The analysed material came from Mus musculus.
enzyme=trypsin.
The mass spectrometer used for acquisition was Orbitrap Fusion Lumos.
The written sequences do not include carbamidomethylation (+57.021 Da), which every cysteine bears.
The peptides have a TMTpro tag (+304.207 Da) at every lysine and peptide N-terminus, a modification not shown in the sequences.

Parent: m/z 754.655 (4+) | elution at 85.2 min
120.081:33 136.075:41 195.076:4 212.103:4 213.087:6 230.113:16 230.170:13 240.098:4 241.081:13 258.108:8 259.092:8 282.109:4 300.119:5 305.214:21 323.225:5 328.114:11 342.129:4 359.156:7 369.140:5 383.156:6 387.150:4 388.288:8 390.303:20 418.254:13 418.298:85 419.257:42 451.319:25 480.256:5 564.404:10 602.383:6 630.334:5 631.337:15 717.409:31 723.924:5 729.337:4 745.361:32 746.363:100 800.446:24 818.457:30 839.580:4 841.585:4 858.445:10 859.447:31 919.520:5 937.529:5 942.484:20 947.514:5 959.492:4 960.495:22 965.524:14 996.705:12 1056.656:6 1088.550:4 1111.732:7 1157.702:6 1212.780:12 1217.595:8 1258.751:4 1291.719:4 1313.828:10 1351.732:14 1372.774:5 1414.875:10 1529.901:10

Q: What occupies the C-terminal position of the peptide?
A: The residue is lysine (K).

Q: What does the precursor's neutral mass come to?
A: 3014.591 Da [(m/z − 1.00728) × 4].

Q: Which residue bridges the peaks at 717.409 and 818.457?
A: The gap amounts to 101.048; the matching residue is threonine (T) at residue mass 101.048.

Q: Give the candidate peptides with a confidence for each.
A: IPSDTFYDNEDTTTDKLK (confidence 99%)

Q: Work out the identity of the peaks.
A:
| m/z | ion |
|---|---|
| 120.081 | imm F |
| 136.075 | imm Y |
| 282.109 | internal PSD-18 |
| 300.119 | internal PSD |
| 305.214 | whole tag |
| 390.303 | a1 |
| 418.298 | b1 |
| 451.319 | y1 |
| 564.404 | y2 |
| 602.383 | b3 |
| 717.409 | b4 |
| 800.446 | b5-18 |
| 818.457 | b5 |
| 937.529 | a6 |
| 947.514 | b6-18 |
| 965.524 | b6 |
| 996.705 | y3 |
| 1111.732 | y4 |
| 1212.780 | y5 |
| 1217.595 | b16-18^2+ |
| 1313.828 | y6 |
| 1414.875 | y7 |
| 1529.901 | y8 |

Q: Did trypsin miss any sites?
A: missed=1; after K16.

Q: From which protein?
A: Dystroglycan 1 (Dag1, Q62165), residues 516 to 533 (shared; other genes: 1).

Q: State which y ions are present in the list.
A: y1, y2, y3, y4, y5, y6, y7 and y8.